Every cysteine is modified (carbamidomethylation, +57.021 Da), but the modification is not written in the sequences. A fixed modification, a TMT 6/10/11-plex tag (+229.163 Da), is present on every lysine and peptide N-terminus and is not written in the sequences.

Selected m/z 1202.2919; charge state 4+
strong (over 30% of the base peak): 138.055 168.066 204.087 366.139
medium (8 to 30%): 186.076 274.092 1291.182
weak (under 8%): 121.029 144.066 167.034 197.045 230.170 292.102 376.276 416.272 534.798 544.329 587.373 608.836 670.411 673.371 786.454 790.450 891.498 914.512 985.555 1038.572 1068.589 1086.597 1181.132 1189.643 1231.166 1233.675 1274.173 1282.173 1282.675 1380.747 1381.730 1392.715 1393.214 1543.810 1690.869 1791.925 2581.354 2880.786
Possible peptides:
1. SVQEIQATFFYFTPNK with an N-glycan of about 2426 Da, composition not settled, taking the precursor as the M+2 isotope peak	90%
Observed mass: 4805.138 Da
Annotation:
HexNAc fragment oxonium	138.055
HexNAc fragment oxonium	144.066
HexNAc-2H2O oxonium	168.066
HexNAc-H2O oxonium	186.076
HexNAc oxonium	204.087
tag ion	230.170
HexHexNAc oxonium	366.139
y1	376.276
b2	416.272
b3	544.329
y3	587.373
y4-H2O	670.411
b4	673.371
b5	786.454
b6	914.512
b7	985.555
b8-H2O	1068.589
b8	1086.597
Y0 2+	1189.643
b9	1233.675
Y1 2+	1291.182
b10	1380.747
Y2 2+	1392.715
Y2 2+ iso1	1393.214
b11	1543.810
b12	1690.869
b13	1791.925
Y1	2581.354

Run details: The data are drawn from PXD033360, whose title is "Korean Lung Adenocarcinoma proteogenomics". Source organism: Homo sapiens. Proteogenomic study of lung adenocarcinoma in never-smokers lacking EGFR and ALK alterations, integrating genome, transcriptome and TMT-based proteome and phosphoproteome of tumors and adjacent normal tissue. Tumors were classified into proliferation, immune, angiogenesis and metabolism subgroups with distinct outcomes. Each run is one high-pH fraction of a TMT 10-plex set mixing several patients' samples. Peptides were produced with trypsin as the protease. Fragment spectra were generated by HCD and measured on Q Exactive.